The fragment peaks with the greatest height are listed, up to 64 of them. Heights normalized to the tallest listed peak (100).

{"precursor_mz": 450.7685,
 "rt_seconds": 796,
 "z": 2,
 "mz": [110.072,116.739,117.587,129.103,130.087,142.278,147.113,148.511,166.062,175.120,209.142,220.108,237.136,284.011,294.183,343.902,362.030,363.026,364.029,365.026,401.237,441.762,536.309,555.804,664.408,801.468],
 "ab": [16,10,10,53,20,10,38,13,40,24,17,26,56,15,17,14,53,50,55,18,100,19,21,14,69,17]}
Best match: VHKELFK (prob. 99%)
Modified residues: none
Molecular formula: C43H69N11O10
Calculated monoisotopic mass: 899.5229 Da
Bond coverage: 5 of 6
Organism: Homo sapiens
Peak labels:
y1 147.113
y2 294.183
y4 536.309
y5 664.408
y6 801.468
y6++ 401.237
b2 237.136
y1-H2O 129.103
y1-NH3 130.087
a2 209.142
p-H2O++ 441.762
H immonium 110.072

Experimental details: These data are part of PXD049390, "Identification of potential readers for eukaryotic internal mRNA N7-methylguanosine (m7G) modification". The sample originates from Homo sapiens. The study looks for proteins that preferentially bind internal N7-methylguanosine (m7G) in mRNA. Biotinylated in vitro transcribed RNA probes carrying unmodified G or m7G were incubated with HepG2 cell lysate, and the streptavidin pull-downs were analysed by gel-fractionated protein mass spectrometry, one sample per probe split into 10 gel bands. Conditions of this sample: strain: HepG2; material: cell lysate; extract: biotinylated RNA probe streptavidin pull-down; fraction: gel band 06. Digestion enzyme: trypsin. Which instrument? Orbitrap Fusion Lumos.